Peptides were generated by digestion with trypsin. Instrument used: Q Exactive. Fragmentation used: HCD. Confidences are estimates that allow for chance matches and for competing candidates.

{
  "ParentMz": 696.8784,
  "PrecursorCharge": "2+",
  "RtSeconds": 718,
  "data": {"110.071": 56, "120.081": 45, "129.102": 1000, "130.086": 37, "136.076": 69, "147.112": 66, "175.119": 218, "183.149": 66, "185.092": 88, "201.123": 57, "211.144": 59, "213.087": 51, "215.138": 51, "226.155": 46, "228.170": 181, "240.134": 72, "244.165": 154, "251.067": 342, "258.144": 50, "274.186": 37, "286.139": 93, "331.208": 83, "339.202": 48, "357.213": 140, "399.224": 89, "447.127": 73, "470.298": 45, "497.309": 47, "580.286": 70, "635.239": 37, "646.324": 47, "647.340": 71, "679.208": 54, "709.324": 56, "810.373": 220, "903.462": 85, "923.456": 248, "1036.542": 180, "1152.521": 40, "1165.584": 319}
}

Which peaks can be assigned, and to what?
{"175.119": "y1", "580.286": "y4", "709.324": "y5", "810.373": "y6", "923.456": "y7", "1036.542": "y8", "1165.584": "y9", "647.340": "y10(2+)", "228.170": "b2", "357.213": "b3", "470.298": "b4", "211.144": "b2-NH3", "339.202": "b3-H2O", "215.138": "int LT", "240.134": "int KE-H2O", "258.144": "int KE", "136.076": "Y immonium"}

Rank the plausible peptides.
VKEILTEQYNR (99%)

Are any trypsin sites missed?
Yes; the enzyme missed 1, after K2.